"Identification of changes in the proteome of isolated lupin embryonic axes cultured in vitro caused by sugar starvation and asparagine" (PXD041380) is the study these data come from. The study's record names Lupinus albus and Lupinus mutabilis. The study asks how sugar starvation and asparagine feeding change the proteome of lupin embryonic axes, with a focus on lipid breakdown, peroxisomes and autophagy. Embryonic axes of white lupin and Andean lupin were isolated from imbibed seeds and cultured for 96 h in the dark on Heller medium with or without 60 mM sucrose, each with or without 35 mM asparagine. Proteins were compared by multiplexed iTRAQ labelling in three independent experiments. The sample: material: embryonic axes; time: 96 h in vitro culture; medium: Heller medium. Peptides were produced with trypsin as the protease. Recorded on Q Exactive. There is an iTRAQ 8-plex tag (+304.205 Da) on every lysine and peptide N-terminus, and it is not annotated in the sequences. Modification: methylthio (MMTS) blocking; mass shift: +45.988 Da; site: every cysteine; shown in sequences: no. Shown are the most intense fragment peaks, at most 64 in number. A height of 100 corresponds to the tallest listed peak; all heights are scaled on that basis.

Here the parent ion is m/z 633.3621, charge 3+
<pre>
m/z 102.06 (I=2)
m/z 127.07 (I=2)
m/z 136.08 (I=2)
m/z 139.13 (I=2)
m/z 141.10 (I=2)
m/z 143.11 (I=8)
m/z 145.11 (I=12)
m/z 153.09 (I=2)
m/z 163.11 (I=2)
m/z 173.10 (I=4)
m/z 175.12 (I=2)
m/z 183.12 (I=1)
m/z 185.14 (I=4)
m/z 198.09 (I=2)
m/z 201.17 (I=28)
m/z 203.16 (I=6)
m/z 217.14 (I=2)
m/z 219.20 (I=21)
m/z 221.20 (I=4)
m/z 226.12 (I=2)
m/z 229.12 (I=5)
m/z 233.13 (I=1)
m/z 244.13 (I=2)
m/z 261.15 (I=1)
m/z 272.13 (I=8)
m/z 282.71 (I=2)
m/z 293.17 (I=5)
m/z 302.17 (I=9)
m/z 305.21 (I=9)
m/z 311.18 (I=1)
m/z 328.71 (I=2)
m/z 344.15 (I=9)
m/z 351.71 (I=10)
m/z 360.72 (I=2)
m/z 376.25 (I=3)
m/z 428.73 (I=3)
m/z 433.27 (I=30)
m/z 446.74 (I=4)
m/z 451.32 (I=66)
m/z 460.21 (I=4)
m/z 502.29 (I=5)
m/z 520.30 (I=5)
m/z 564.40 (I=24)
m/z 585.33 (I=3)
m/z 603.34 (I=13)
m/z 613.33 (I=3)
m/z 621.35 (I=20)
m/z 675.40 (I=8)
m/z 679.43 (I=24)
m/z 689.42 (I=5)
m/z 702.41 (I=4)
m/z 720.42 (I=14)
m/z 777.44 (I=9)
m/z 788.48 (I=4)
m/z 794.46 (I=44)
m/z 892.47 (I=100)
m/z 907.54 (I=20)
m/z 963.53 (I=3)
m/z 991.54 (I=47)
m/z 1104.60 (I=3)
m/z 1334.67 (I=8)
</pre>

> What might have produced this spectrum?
{"QSTVGDVLDDLK": "99%"}

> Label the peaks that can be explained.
[(451.32, "y1"), (564.40, "y2"), (282.71, "y2(2+)"), (679.43, "y3"), (794.46, "y4"), (907.54, "y5"), (433.27, "b1"), (520.30, "b2"), (621.35, "b3"), (720.42, "b4"), (777.44, "b5"), (892.47, "b6"), (991.54, "b7"), (1334.67, "b10"), (603.34, "b3-18"), (702.41, "b4-18"), (272.13, "int(VGD)"), (344.15, "int(LDD)"), (305.21, "whole tag")]

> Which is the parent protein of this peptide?
ubiquitinyl hydrolase 1 (Lalb_Chr04g0249851, A0A6A4QNW1, Lupinus albus), residues 927 to 938; the same sequence is also encoded elsewhere (other genes: 2).

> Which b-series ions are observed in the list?
b1, b2, b3, b4, b5, b6, b7 and b10.

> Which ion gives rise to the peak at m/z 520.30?
Peak m/z 520.30 -> b2: the first 2 residues (QS), charge 1+.